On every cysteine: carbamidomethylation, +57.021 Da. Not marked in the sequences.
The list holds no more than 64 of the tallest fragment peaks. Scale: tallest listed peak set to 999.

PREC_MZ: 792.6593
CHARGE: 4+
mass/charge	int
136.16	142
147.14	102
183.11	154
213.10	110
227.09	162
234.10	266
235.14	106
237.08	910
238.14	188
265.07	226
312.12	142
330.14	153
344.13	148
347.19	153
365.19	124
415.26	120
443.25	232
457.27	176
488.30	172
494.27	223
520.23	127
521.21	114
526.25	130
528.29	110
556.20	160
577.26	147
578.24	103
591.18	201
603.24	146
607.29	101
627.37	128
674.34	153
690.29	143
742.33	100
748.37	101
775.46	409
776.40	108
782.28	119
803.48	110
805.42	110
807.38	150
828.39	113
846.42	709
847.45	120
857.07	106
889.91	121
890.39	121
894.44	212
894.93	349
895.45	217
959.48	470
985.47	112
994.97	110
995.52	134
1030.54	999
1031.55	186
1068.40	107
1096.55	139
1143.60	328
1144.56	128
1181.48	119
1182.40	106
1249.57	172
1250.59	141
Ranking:
1. TYLINHPDLLSIPDNNDHNNFLIFLSK (0.90)
PTMs: none | Precursor mass error: -0.2 ppm | Matched intensity: 31% | Taxon: Trichodesmium erythraeum | Precursor neutral mass: 3166.608 Da
Fragment annotation: y1 147.14, y2 234.10, y3 347.19, y4 494.27, y5 607.29, y11++ 674.34, y15++ 894.93, y17++ 994.97, b2 265.07, b6 742.33, y3-NH3 330.14, b11-H2O 1249.57, b17-H2O++ 959.48, a2 237.08, imm(Y) 136.16, b11-H2O isotope 1250.59

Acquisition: Species sampled: Trichodesmium erythraeum IMS101. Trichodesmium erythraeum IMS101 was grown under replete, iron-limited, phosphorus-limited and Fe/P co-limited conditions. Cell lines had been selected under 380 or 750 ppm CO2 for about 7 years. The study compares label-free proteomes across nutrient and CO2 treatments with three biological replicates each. Conditions of this sample: strain: IMS101. Proteins were digested with trypsin. Which instrument? Orbitrap Fusion. Expect fragment mass errors of up to 0.5 m/z.